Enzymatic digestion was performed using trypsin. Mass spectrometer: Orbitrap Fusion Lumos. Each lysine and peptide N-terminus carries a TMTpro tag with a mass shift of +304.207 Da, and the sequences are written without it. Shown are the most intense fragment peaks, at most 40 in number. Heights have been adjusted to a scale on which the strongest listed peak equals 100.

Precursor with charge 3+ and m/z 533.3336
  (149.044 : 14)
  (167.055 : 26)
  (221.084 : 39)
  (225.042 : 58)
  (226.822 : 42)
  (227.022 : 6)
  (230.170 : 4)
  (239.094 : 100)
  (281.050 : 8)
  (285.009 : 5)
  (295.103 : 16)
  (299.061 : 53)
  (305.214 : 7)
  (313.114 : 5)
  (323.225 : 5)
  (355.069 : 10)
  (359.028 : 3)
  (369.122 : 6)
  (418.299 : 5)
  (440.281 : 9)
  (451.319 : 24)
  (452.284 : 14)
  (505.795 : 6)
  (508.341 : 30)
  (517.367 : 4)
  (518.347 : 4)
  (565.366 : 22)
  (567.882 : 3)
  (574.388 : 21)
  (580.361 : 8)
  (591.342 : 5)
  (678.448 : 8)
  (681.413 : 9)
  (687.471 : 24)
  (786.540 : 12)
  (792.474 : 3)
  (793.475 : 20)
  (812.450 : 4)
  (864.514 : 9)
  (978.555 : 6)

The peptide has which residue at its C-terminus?
Residue: lysine (K).

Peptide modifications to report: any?
The answer is no.

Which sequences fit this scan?
LVGLVMTEK - 0.99

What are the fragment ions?
451.319 y1
580.361 y2
681.413 y3
812.450 y4
418.299 b1
517.367 b2
574.388 b3
687.471 b4
786.540 b5
305.214 cleaved tag

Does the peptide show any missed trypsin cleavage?
Count: 0.

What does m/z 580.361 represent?
The m/z 580.361 peak is y2, meaning the last 2 residues (EK), charge 1+.